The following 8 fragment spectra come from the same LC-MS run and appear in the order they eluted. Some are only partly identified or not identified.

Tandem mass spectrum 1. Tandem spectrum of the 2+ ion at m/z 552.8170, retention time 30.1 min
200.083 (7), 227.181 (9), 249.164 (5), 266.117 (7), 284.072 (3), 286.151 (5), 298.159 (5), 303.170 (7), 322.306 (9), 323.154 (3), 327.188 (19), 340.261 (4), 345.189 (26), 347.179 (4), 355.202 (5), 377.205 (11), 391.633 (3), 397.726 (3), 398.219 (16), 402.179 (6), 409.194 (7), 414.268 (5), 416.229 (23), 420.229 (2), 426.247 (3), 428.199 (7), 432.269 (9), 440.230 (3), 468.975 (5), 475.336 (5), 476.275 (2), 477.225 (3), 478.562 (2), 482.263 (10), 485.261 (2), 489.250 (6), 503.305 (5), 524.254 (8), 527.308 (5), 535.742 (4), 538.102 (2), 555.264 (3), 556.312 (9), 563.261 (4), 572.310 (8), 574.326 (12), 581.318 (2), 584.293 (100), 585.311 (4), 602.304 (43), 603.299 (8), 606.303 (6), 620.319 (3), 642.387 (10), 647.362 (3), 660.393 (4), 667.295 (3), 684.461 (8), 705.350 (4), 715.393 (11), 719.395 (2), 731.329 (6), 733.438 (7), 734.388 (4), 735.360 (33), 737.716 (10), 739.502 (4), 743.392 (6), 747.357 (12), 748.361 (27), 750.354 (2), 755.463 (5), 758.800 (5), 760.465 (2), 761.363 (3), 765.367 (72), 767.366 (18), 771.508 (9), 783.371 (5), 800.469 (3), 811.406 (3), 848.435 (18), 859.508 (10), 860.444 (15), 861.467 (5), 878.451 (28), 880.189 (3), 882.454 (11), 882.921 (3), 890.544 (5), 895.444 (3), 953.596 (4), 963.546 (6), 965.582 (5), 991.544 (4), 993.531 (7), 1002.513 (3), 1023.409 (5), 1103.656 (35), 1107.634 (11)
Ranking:
1. LLIYWAST(-h2o)R - 50%
2. LLIYWAS(-h2o)TR - 35%
Localization is not certain.
Annotation (top candidate): 584.293 is y5-H2O; 765.367 is y6; 602.304 is y5; 878.451 is y7; 345.189 is y3; 416.229 is y4; 398.219 is y4-H2O; 860.444 is y7-H2O; 747.357 is y6-H2O; 991.544 is y8; 340.261 is b3

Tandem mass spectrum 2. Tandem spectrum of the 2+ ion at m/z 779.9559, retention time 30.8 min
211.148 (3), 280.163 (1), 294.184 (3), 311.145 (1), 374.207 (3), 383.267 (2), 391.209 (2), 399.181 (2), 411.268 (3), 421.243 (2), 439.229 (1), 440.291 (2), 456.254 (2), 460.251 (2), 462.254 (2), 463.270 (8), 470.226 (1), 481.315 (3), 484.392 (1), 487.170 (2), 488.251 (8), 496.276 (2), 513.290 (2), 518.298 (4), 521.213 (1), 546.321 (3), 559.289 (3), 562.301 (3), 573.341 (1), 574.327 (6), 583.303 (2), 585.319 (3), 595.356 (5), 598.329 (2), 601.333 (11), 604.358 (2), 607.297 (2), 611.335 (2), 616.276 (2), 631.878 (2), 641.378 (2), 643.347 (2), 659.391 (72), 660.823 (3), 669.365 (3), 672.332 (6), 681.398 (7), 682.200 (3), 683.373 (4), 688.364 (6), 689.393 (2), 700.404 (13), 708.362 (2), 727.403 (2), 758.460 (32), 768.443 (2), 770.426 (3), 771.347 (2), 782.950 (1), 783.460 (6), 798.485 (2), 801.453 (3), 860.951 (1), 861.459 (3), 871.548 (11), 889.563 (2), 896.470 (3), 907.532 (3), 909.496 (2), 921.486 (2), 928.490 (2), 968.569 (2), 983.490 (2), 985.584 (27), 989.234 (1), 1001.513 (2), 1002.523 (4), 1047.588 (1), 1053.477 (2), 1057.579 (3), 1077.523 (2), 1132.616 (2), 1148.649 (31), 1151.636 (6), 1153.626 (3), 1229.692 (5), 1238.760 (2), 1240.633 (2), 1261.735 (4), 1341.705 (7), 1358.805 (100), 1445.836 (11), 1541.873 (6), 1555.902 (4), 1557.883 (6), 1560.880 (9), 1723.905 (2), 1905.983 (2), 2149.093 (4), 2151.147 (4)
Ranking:
1. LSPIYNLVPVKM(cam)K - 45%
2. LSPIYNLVPVK(cam)MK - 20%
3. LSPIYNLVPVKMK(cam) - 10%
Localization is not certain.
Annotation (top candidate): 1358.805 is y11; 659.391 is y5; 758.460 is y6; 1148.649 is y9; 985.584 is y8; 700.404 is int(PIYNLV); 601.333 is int(PIYNL); 871.548 is y7; 1445.836 is y12; 463.270 is y3; 488.251 is int(PIYN); 574.327 is b5; 688.364 is b6; 1261.735 is y10; 801.453 is b7; 411.268 is b4; 374.207 is int(PIY); 383.267 is a4; 968.569 is y8-NH3; 604.358 is b11-NH3++; 280.163 is b3-H2O

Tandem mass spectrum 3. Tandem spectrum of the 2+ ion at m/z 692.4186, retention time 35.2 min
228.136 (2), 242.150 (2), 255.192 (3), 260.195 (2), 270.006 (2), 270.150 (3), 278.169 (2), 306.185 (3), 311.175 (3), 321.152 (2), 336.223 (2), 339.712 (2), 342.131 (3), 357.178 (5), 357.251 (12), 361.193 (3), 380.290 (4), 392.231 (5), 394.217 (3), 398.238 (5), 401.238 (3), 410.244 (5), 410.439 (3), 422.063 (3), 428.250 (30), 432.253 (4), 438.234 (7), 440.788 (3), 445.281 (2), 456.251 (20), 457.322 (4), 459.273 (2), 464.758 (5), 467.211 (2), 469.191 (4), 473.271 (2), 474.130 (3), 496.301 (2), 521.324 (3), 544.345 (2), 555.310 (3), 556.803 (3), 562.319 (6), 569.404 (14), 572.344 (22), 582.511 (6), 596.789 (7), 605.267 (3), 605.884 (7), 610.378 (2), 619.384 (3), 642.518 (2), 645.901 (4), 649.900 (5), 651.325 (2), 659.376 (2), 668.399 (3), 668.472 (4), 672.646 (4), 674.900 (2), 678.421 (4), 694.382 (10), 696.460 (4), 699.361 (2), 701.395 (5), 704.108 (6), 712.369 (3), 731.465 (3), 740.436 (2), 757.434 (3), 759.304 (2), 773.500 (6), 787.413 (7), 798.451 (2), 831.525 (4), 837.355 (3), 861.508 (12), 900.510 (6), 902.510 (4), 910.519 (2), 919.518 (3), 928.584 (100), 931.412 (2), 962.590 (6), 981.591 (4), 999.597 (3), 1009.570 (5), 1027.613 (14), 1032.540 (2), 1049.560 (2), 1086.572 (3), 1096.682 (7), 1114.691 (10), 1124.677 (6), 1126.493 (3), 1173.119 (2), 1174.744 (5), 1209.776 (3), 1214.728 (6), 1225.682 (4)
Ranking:
1. S(-h2o)SLSVPYVIVPLK - 35%
2. SS(-h2o)LSVPYVIVPLK - 35%
3. SSLS(-h2o)VPYVIVPLK - 20%
Localization is not certain.
Annotation (top candidate): 928.584 is y8; 428.250 is a5; 572.344 is int(PYVIV); 456.251 is b5; 569.404 is y5; 357.251 is y3; 1114.691 is y10; 438.234 is b5-H2O; 1096.682 is y10-H2O; 605.884 is y11-NH3++; 1009.570 is b10-H2O; 357.178 is b4; 831.525 is y7; 668.472 is y6; 270.150 is b3; 1209.776 is y11-H2O; 910.519 is b9-H2O; 242.150 is a3; 260.195 is y2

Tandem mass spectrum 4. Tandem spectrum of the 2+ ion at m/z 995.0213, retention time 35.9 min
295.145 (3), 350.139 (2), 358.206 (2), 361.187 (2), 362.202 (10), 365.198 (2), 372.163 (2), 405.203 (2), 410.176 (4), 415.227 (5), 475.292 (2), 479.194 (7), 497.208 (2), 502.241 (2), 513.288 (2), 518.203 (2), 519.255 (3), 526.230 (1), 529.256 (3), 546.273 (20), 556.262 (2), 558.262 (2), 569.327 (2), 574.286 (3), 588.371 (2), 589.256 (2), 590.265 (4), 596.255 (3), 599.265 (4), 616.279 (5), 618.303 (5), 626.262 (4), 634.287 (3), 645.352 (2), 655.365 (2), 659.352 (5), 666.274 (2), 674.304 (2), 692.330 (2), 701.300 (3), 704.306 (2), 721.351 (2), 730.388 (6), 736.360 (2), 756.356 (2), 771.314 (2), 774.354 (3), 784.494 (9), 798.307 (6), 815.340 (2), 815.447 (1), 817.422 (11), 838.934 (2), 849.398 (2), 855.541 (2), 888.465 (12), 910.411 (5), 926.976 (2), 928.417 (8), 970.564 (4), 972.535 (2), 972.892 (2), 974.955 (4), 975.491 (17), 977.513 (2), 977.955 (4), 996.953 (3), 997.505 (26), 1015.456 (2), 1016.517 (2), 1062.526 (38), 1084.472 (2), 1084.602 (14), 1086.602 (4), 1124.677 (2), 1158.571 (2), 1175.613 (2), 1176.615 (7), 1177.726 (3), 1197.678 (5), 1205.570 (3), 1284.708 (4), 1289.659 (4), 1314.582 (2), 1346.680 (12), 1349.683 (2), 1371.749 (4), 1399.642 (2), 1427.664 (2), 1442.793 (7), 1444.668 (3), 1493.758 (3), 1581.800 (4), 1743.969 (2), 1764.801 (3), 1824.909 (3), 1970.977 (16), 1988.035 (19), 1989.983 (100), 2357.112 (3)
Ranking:
1. FVNWASSINDAPVLISQK - 90%
Annotation: 1084.602 is y10; 362.202 is y3; 784.494 is y7; 1442.793 is y14; 1197.678 is y11; 618.303 is b5; 1371.749 is y13; 1284.708 is y12; 970.564 is y9; 1205.570 is b11; 1824.909 is b17-H2O; 529.256 is b4-H2O; 774.354 is b7-H2O; 475.292 is y4; 855.541 is y8; 361.187 is b3; 588.371 is y5

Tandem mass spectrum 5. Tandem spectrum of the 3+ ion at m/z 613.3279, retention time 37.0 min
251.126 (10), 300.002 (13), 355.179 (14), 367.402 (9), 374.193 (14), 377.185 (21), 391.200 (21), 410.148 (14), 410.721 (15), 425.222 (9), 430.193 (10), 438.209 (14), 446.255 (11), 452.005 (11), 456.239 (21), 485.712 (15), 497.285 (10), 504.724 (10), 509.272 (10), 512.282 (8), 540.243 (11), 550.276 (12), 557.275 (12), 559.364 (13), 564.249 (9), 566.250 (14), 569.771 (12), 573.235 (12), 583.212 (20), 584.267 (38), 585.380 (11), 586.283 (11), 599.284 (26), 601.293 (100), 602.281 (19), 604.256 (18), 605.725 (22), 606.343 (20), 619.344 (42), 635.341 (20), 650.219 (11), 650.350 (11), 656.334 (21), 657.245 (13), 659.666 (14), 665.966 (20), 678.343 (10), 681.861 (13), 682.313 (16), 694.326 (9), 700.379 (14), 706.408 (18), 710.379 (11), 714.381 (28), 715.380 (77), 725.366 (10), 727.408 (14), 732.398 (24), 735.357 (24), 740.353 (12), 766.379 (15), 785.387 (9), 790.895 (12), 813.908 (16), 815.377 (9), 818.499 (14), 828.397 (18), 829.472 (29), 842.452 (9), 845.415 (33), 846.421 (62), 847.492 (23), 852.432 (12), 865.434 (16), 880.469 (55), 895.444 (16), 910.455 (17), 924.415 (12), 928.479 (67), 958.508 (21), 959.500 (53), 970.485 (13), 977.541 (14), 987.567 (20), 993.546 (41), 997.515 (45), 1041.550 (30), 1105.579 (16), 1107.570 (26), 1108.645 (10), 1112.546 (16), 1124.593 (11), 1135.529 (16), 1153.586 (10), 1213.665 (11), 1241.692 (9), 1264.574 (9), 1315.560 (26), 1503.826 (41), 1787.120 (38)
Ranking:
1. FNKPFVFLMIEQNT(-h2o)K - 20%
2. FNKPFVFLMIE(-h2o)QNTK - 10%
Localization is not certain.
Annotation (top candidate): 601.293 is y5; 715.380 is b6-H2O; 846.421 is b14++; 880.469 is b7; 619.344 is b10++; 993.546 is b8; 584.267 is y5-NH3; 845.415 is y7; 714.381 is y6; 1107.570 is b9-NH3; 958.508 is y8; 828.397 is y7-NH3; 1105.579 is y9; 1124.593 is b9; 497.285 is b8++

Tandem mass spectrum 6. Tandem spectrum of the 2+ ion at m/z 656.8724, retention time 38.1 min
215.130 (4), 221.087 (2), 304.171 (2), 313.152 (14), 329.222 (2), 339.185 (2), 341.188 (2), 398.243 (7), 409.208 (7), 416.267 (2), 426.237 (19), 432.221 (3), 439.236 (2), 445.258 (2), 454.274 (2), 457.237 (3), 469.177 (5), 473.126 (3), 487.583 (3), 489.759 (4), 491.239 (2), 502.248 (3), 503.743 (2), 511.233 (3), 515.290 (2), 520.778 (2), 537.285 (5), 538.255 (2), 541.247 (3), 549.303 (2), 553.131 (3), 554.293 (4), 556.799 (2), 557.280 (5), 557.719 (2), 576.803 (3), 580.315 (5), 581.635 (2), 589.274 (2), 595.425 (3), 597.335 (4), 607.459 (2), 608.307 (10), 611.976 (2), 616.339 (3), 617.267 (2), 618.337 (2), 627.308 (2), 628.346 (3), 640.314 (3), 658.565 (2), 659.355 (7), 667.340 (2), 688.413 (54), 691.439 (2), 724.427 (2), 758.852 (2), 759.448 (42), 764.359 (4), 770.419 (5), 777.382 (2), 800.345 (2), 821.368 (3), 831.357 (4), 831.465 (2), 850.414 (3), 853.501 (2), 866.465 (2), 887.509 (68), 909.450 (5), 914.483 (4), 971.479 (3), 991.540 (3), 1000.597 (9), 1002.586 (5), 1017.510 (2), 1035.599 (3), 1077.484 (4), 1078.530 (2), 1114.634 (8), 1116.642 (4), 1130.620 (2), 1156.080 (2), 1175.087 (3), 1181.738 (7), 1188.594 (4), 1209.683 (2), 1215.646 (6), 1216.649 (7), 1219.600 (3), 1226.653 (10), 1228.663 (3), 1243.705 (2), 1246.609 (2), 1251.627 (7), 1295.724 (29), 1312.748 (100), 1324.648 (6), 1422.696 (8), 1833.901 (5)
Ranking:
1. PTNIQAPAVVFR - 99%
Annotation: 887.509 is y8; 688.413 is y6; 759.448 is y7; 426.237 is b4; 313.152 is b3; 608.307 is b6-NH3; 1000.597 is y9; 1114.634 is y10; 409.208 is b4-NH3; 554.293 is b5; 457.237 is int(TNIQ); 991.540 is b10; 549.303 is y10-NH3++

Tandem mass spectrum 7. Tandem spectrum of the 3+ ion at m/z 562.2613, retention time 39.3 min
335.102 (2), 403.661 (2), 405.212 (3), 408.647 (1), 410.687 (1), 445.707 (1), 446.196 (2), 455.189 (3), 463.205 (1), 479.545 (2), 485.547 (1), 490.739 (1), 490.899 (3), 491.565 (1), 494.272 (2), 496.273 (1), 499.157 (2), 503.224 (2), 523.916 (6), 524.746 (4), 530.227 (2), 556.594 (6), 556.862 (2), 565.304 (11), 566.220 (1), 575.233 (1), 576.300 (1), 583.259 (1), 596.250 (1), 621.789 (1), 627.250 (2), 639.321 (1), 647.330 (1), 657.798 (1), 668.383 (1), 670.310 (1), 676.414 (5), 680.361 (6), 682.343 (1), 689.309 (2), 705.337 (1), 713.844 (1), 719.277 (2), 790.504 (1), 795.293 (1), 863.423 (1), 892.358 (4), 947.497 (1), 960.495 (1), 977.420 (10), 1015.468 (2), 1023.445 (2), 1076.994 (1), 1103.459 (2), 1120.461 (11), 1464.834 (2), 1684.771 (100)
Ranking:
1. DVWGIEGPIDAAFTR with a calcium ion in place of two protons (+37.947 Da) (unlocalised) - 40%
Annotation: 1684.771 is p; 1120.461 is b10; 565.304 is y5; 556.594 is p-NH3+++; 892.358 is b8; 494.272 is y4; 795.293 is b7; 947.497 is y9

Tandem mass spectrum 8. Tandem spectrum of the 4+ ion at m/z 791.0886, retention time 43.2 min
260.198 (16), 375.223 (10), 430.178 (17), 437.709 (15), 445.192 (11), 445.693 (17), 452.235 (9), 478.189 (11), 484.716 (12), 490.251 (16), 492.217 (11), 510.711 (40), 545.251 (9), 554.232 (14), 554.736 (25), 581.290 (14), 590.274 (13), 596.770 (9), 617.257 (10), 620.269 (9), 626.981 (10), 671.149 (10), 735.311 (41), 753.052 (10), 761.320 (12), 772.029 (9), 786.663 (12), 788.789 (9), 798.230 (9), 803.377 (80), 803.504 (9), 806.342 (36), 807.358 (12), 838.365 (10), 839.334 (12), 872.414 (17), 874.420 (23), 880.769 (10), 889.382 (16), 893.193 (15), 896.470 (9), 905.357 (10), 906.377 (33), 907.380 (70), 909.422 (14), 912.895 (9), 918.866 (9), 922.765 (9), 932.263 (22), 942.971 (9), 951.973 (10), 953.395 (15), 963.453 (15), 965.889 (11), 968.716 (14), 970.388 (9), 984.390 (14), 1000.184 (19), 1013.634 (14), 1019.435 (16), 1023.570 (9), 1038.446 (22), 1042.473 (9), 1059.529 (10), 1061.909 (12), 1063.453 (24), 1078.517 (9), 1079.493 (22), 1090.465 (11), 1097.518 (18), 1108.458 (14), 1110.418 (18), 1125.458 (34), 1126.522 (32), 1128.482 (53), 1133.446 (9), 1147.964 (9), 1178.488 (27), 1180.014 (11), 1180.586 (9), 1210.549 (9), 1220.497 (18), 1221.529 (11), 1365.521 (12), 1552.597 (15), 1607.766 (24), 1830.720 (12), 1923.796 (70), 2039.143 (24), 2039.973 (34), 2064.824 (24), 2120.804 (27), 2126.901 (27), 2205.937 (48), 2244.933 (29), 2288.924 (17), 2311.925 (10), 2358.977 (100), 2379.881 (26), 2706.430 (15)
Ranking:
1. YRGDQDATMSILDISMM(ox)TGFAPDTDDLK plus a calcium ion in place of two protons (+37.947 Da), site not determined - 50%
2. YRGDQDATMSILDISM(ox)MTGFAPDTDDLK with a calcium ion in place of two protons (+37.947 Da) (unlocalised) - 40%
Localization is not certain.
Annotation (top candidate): 2358.977 is b21; 803.377 is y7; 1923.796 is y17; 907.380 is b8; 735.311 is b6; 510.711 is b9-H2O++; 806.342 is b7; 1125.458 is b10; 1178.488 is y21++; 874.420 is y8; 1038.446 is b9; 445.693 is b8-NH3++; 490.251 is y4; 260.198 is y2; 889.382 is b8-H2O; 953.395 is y17-H2O++; 437.709 is y8++; 554.232 is b10-H2O++; 1108.458 is b10-NH3; 590.274 is y11++; 445.192 is b8-H2O++; 492.217 is b4; 1221.529 is b11-NH3; 375.223 is y3; 1078.517 is y10; 620.269 is b5

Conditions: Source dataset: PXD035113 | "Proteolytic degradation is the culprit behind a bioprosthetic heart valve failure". The sample under study is from Homo sapiens. The study asks which factors drive structural valve deterioration of bioprosthetic heart valves fixed with ethylene glycol diglycidyl ether (EGDE) instead of glutaraldehyde. Proteomes of EGDE-treated bioprosthetic valves explanted because of structural valve deterioration were compared with native aortic valves excised for calcific aortic valve disease. Digest: trypsin. The data come from maXis.